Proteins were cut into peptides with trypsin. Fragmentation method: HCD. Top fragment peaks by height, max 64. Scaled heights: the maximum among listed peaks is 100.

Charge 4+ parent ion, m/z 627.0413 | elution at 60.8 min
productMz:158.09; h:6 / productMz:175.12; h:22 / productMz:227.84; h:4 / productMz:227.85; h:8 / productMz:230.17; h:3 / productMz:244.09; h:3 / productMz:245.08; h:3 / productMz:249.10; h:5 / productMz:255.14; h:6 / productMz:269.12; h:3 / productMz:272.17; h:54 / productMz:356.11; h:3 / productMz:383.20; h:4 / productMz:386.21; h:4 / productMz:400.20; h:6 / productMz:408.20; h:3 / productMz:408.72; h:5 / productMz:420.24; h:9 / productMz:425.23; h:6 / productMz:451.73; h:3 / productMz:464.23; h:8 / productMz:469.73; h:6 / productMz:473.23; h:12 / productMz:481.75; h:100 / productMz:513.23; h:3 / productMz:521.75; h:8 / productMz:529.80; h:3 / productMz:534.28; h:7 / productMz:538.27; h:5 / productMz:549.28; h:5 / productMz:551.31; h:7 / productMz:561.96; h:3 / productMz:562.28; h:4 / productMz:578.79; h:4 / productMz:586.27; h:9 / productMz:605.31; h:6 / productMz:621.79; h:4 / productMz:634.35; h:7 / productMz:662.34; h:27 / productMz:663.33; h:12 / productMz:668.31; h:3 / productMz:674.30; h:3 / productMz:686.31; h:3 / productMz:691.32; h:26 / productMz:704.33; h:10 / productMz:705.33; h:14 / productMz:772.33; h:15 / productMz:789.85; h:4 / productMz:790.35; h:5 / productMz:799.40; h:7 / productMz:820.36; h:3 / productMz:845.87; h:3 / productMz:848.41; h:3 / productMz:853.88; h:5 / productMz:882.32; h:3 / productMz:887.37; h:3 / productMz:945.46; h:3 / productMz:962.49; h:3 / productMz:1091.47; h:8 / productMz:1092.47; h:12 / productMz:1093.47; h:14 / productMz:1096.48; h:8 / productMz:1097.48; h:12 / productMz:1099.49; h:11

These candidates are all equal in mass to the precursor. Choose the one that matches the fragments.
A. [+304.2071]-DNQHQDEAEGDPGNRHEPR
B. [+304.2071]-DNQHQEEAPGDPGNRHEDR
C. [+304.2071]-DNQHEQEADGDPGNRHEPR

Select A ([+304.2071]-DNQHQDEAEGDPGNRHEPR). Matches among the b and y ions: 18 for A, 9 for B and 13 for C.

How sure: 99%
Marked peaks: [(158.09, "y1-NH3"), (175.12, "y1"), (244.09, "internal QD"), (245.08, "internal DE"), (255.14, "y2-NH3"), (269.12, "internal PGN"), (272.17, "y2"), (383.20, "y3-H2O"), (400.20, "b4(2+)"), (420.24, "b1"), (425.23, "internal PGNR"), (464.23, "b5(2+)"), (473.23, "y8-NH3(2+)"), (481.75, "y8(2+)"), (513.23, "b6-NH3(2+)"), (521.75, "b6(2+)"), (534.28, "b2"), (538.27, "y4"), (562.28, "internal PGNRH"), (586.27, "b7(2+)"), (621.79, "b8(2+)"), (634.35, "a3"), (662.34, "b3"), (686.31, "b9(2+)"), (691.32, "internal PGNRHE"), (772.33, "b11(2+)"), (789.85, "y14(2+)"), (790.35, "y14(2+) isotope"), (799.40, "b4"), (848.41, "y7-NH3"), (853.88, "y15(2+)"), (945.46, "y8-NH3"), (962.49, "y8")]